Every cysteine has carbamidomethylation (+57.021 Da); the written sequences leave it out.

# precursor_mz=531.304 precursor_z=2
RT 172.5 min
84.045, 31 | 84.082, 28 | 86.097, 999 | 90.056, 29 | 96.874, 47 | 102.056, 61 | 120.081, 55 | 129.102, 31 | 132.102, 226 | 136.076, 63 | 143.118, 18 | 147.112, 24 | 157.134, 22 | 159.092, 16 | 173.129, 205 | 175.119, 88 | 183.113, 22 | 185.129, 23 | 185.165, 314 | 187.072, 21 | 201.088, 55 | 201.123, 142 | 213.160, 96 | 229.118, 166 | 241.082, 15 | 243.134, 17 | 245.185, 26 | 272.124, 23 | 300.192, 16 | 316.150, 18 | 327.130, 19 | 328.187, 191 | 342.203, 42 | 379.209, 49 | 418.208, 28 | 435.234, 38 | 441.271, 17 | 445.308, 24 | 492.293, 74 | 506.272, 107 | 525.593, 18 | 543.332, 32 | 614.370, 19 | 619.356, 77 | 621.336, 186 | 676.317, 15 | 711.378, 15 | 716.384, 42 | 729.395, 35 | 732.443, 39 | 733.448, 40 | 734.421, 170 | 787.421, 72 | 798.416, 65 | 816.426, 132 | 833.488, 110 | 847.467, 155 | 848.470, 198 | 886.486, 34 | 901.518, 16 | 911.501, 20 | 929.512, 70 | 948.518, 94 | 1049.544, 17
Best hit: IDVIEIGFR (almost certain, 99%)
Mods: none
Molecular formula: C49H80N12O14
Calculated monoisotopic mass: 1060.5917 Da
Share of listed intensity explained: 49%
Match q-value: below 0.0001
Observed mass: 1060.593 Da
Order not fixed by the main ion series: G7-F8
Assignments:
m/z 86.10: imm(L/I)
m/z 328.19: b3
m/z 621.34: y5
m/z 734.42: y6
m/z 229.12: b2
m/z 201.12: a2
m/z 833.49: y7
m/z 948.52: y8
m/z 175.12: y1
m/z 492.29: y4
m/z 102.06: imm(E)
m/z 120.08: imm(F)
m/z 379.21: y3
m/z 342.20: int VIE
m/z 84.05: imm(E-H2O)
m/z 441.27: b4
m/z 243.13: int IE
m/z 300.19: a3
Probably mixed in: VIDLLAPYR/2 at m/z 530.31, with b2 213.16, y3 435.23, y4 506.27, y5 619.36, y6 732.44, y7 847.47

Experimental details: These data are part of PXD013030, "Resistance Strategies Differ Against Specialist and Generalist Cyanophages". Sample details: organism: Synechococcus; treatment: cyanophage infection. Digested with trypsin. Instrument: Q Exactive, HCD.